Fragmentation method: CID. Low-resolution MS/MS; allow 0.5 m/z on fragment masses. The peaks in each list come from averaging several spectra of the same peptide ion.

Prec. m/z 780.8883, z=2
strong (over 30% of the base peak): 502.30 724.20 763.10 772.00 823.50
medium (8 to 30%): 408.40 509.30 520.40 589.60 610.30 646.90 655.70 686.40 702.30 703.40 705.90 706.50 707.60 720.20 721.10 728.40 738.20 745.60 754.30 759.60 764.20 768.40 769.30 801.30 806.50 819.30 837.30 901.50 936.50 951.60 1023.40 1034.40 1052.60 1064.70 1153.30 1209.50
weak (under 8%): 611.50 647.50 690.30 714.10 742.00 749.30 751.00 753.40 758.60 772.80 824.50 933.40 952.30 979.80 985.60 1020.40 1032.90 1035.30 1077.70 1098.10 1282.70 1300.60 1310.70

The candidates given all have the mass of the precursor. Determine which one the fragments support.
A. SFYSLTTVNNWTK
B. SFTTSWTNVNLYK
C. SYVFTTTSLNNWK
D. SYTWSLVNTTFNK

Choice D (SYTWSLVNTTFNK). How many b and y ions does each candidate match? 0 for A, 0 for B, 3 for C and 16 for D.

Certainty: 99%
Peak annotations:
509.30  y(4)
610.30  y(5)
724.20  y(6)
823.50  y(7)
936.50  y(8)
1023.40  y(9)
1209.50  y(10)
1310.70  y(11)
655.70  y(11)++
738.20  b(6)
837.30  b(7)
1052.60  b(9)
1153.30  b(10)
1300.60  b(11)
720.20  b(6)-H2O
819.30  b(7)-H2O
933.40  b(8)-H2O
1034.40  b(9)-H2O
1282.70  b(11)-H2O
772.00  precursor-H2O++
721.10  b(6)-H2O isotope
824.50  y(7) isotope